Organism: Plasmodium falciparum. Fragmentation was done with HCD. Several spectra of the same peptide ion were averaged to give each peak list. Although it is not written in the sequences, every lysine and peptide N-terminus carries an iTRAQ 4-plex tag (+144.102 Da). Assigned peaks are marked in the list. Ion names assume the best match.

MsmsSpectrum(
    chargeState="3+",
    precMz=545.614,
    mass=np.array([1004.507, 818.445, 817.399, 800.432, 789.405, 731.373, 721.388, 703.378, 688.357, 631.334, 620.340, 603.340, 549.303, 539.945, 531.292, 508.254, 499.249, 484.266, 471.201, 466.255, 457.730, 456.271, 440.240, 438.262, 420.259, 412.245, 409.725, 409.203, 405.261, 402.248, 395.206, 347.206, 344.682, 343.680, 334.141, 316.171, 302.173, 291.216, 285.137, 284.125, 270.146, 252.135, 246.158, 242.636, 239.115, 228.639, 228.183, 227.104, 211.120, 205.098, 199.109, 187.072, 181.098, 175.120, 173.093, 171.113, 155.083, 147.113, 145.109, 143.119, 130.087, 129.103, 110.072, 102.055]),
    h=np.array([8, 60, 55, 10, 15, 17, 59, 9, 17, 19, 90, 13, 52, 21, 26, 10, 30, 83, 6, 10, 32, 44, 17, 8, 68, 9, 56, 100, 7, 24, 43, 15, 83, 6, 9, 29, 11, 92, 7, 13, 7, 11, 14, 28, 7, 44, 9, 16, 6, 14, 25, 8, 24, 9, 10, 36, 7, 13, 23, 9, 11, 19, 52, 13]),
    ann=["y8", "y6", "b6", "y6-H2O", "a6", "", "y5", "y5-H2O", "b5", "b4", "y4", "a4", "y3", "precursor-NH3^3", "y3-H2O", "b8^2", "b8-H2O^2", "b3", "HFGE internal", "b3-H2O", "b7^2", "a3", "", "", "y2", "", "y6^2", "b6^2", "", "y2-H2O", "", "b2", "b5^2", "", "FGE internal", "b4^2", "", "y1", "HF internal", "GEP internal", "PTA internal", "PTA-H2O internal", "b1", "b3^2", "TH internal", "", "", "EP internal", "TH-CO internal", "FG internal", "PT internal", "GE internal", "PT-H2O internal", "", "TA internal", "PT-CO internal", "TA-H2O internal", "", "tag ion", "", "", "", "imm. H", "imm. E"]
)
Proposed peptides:
* TTHFGEPTAEEK [firm]
Monoisotopic mass: 1633.8191 Da